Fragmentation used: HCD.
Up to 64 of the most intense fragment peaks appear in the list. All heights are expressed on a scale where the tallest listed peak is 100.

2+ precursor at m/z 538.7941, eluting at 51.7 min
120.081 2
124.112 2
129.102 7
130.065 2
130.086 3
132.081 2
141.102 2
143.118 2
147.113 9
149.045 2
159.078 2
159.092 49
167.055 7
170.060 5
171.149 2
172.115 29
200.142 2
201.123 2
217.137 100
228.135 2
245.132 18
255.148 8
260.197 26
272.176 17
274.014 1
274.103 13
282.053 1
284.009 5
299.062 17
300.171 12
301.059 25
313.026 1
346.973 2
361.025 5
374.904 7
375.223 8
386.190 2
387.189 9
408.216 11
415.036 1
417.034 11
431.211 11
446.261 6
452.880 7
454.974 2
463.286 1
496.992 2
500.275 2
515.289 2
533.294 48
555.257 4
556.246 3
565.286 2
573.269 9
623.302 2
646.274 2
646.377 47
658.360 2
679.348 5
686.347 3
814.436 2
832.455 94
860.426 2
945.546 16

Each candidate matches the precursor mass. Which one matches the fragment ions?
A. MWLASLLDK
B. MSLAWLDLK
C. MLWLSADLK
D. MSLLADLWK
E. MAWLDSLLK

Result: C, MLWLSADLK. How many b and y ions match? 5 for A, 4 for B, 10 for C, 2 for D and 3 for E.

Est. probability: 0.99
Fragment matches:
147.11: y1
260.20: y2
375.22: y3
446.26: y4
533.29: y5
646.38: y6
832.46: y7
945.55: y8
245.13: b2
431.21: b3
129.10: y1-H2O
130.09: y1-NH3
408.22: y7-NH3^2
217.14: a2
159.08: int. SA
201.12: int. LS
272.18: int. LW-CO
274.10: int. SAD
300.17: int. LW
387.19: int. LSAD
159.09: W immonium